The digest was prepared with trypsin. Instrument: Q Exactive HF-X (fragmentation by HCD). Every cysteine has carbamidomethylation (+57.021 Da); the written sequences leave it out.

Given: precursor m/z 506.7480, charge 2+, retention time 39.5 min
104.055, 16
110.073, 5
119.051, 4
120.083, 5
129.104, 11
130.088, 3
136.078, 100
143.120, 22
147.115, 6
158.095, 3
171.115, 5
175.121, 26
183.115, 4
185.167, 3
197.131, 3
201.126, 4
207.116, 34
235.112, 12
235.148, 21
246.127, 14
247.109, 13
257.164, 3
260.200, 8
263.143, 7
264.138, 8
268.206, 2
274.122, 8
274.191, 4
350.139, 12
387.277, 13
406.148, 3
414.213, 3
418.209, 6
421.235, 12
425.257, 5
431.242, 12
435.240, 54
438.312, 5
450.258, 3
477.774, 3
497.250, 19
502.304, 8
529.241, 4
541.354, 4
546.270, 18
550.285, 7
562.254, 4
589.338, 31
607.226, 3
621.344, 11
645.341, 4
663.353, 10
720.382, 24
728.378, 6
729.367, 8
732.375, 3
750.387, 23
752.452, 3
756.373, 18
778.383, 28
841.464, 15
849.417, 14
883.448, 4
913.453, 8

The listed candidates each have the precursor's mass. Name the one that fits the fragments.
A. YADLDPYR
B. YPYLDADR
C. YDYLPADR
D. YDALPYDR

Final answer: A, YADLDPYR. b and y ions that find a matching peak: 7 for A, 2 for B, 2 for C and 4 for D.

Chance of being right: 98%
Identified fragments: 175.12 [y1]; 435.24 [y3]; 663.35 [y5]; 778.38 [y6]; 849.42 [y7]; 235.11 [b2]; 350.14 [b3]; 158.10 [y1-NH3]; 418.21 [y3-NH3]; 645.34 [y5-H2O]; 207.12 [a2]; 136.08 [imm(Y)]